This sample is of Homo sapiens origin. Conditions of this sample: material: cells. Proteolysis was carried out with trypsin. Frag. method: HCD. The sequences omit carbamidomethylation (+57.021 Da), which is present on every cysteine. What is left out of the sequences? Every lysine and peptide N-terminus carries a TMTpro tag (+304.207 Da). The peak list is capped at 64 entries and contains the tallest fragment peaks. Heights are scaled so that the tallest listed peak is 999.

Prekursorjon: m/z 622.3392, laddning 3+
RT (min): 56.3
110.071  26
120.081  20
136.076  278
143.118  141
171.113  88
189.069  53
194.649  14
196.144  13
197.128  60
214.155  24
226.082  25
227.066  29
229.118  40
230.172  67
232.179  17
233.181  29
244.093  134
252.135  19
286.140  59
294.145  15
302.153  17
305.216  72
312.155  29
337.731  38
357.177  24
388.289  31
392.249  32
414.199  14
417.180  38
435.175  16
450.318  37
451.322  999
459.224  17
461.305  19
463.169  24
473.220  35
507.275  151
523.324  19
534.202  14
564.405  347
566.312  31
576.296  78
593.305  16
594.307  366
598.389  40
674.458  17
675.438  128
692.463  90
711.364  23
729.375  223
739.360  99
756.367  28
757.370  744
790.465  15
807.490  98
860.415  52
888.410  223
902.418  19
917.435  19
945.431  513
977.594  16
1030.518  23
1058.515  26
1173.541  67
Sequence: SDSYMGLDQIK
Certainty: secure
Mods: only the fixed ones
Precursor mass error: +3.2 ppm
Explained intensity: 87%
Bond coverage: 10 of 10
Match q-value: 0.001
Protein's organism: Homo sapiens
Measured neutral mass: 1863.996 Da
Matched peaks: y1 (451.322); b4 (757.370); b6 (945.431); b3 (594.307); y2 (564.405); Y immonium (136.076); a4 (729.375); b5 (888.410); b2 (507.275); int GL-CO (143.118); int DQ (244.093); y3-NH3 (675.438); b4-H2O (739.360); y4 (807.490); y3 (692.463); int GL (171.113); b3-H2O (576.296); intact tag (305.216); b8 (1173.541); int GLD (286.140); int MG (189.069); a5 (860.415); int LD (229.118); int MGLD (417.180); b1 (392.249); a3 (566.312); b7 (1058.515); int LDQ (357.177); a7 (1030.518); a6 (917.435); int MGL (302.153); y3-H2O (674.458); y6 (977.594); y4-NH3 (790.465); int GLDQ (414.199)